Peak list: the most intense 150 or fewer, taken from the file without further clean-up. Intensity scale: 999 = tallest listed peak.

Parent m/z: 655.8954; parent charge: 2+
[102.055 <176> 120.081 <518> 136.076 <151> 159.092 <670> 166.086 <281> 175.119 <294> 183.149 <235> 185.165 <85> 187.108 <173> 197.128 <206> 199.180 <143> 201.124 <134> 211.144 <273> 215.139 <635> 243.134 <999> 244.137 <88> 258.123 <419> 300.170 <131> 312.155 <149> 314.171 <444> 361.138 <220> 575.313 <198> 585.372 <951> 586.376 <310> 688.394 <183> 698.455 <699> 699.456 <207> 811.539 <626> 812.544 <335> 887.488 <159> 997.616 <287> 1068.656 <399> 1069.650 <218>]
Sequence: LEAWLLPLLSR
Confidence: 99%
Mods: none
Precursor mass error: +0.3 ppm
Explained intensity: 78%
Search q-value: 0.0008
Peak annotations: 243.134 -> b2, 585.372 -> y5, 698.455 -> y6, 159.092 -> immonium W, 215.139 -> a2, 811.539 -> y7, 314.171 -> b3, 258.123 -> internal AW, 1068.656 -> y9, 812.544 -> y7 isotope, 586.376 -> y5 isotope, 175.119 -> y1, 997.616 -> y8, 211.144 -> internal LP, 183.149 -> internal LP-CO, 1069.650 -> y9 isotope, 699.456 -> y6 isotope, 102.055 -> immonium E, 201.124 -> internal LS, 300.170 -> internal WL, 244.137 -> b2 isotope

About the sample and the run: Source species: Synechococcus elongatus PCC 7942 = FACHB-805. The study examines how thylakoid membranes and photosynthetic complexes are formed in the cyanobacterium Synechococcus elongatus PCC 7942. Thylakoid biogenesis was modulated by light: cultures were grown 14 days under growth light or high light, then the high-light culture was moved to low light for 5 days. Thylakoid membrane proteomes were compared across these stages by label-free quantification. The sample: strain: PCC 7942; material: isolated thylakoid membranes; genotype: wild type; medium: BG11; treatment: growth light (40 µmol photons m-2 s-1); time: 14 days. The peptides come from proteins digested with trypsin. Instrument = Q Exactive.